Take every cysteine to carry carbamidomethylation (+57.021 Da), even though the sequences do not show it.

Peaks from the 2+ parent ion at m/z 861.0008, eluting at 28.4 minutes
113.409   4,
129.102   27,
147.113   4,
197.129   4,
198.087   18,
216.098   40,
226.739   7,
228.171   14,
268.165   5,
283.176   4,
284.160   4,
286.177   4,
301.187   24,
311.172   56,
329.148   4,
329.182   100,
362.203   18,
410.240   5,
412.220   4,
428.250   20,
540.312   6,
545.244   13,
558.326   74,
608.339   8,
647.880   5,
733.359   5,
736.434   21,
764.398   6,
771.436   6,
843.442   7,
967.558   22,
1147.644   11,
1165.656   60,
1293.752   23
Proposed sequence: [+43.0058]-ATLVKPTPVNVPVSQK
Assignment confidence: good
Chemical formula: C77H133N21O23; Matched intensity: 90%; Protein match: Programmed cell death 6-interacting protein (Pdcd6ip, Q9WU78); Protein positions: 335-350; Taxon: Mus musculus
Fragment ions: 129.102 = y1-H2O+; 147.113 = y1+; 197.129 = int PV; 198.087 = b2-H2O+; 216.098 = b2+; 228.171 = int VK; 284.160 = int PVS; 301.187 = a3+; 311.172 = b3-H2O+; 329.182 = b3+; 362.203 = y3+; 410.240 = b4-H2O+; 412.220 = int TPVN; 428.250 = b4+; 540.312 = y5-H2O+; 558.326 = y5+; 608.339 = int PTPVNV; 736.434 = b7-H2O+; 771.436 = y7+; 967.558 = y9+; 1147.644 = y11-H2O+; 1165.656 = y11+; 1293.752 = y12+

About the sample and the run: Source organism: Mus musculus. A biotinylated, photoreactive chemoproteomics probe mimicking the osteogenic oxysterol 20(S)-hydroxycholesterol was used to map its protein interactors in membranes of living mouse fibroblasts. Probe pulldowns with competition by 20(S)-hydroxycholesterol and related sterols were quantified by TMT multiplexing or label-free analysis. The sample: strain: NIH3T3; material: cell lysate; extract: biotinylated 20(S)-hydroxycholesterol probe pulldown. For digestion, trypsin was used. Fragmentation by HCD.